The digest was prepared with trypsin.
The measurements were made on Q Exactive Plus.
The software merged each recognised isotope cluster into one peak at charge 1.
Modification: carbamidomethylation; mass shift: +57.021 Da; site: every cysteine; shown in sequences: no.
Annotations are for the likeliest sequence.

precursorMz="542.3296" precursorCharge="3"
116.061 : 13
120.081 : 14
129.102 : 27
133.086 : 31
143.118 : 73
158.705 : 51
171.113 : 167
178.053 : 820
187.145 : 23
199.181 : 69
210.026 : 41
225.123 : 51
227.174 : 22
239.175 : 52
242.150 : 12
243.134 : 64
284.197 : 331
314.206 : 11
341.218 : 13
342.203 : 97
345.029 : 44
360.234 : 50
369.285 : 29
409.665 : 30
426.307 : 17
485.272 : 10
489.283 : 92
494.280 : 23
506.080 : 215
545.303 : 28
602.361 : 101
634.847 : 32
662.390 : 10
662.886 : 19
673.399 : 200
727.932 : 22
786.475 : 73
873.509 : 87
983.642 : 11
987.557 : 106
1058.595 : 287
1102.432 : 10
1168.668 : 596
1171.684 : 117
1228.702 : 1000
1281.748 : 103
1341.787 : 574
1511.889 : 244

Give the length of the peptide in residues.
It has 16 residues.

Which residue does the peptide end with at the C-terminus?
K = lysine.

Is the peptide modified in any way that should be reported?
None.

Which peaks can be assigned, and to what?
- y3, 360.234
- y4, 489.283
- y5, 602.361
- y6, 673.399
- y7, 786.475
- y8, 873.509
- y9, 987.557
- y9++, 494.280
- y10, 1058.595
- y11, 1171.684
- y12, 1228.702
- y13, 1341.787
- y14++, 727.932
- y15, 1511.889
- b2, 171.113
- b3, 284.197
- y1-H2O, 129.102
- y9-H2O++, 485.272
- y13-H2O++, 662.390
- y13-NH3++, 662.886
- a2, 143.118
- internal LL-CO, 199.181
- internal IE-H2O, 225.123
- internal LL, 227.174
- internal GLA, 242.150
- internal IE, 243.134
- internal GLLG, 341.218

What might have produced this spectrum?
1. LGLLGLANSLAIEGRK | 0.99

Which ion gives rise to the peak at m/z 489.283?
The ion observed at m/z 489.283 is y4. It represents the last 4 residues (EGRK), charge 1+.

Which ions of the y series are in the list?
y3, y4, y5, y6, y7, y8, y9, y10, y11, y12, y13, y14 and y15.

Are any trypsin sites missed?
After R15; 1 in total.

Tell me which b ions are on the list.
b2 and b3.